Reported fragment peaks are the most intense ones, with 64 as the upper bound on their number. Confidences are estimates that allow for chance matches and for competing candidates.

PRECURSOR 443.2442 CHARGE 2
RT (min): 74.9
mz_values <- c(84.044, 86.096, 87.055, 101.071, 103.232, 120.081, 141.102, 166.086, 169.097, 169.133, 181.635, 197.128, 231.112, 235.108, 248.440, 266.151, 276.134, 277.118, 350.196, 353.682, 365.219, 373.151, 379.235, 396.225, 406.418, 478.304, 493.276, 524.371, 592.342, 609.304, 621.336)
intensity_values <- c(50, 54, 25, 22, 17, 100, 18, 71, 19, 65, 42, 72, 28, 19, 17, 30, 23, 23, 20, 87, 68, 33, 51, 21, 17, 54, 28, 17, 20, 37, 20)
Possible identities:
* VPPALNQF | near certain, 98%
Modifications: none
Molecular formula: C42H64N10O11
Precursor mass error: -2.0 ppm
Observed mass: 884.474 Da
Cleavage: one end was not made by the enzyme
Ions assigned:
y1+	166.09
b2+	197.13
b4+	365.22
b5+	478.30
b6+	592.34
y2-H2O+	276.13
y2-NH3+	277.12
a2+	169.13
int. PA-CO	141.10
int. PA	169.10
int. PPA	266.15
int. PPAL	379.24
int. PALN	396.23
int. PPALN	493.28
int. PPALNQ	621.34
imm. Q-NH3	84.04
imm. L/I	86.10
imm. N	87.06
imm. Q	101.07
imm. F	120.08

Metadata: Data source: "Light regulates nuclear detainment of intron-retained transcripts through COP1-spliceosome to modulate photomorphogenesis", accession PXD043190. The sample was sourced from Arabidopsis thaliana. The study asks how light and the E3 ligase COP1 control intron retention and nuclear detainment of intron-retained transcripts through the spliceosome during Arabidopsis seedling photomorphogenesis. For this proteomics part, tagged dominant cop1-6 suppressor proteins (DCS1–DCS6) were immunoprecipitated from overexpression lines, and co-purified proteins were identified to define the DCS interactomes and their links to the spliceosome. Experimental condition: genotype: DCS2 overexpression (YFP tag); treatment: immunoprecipitation bait DCS2 (YFP tag). Cleavage enzyme: trypsin. Data were collected with HCD fragmentation on Orbitrap Fusion.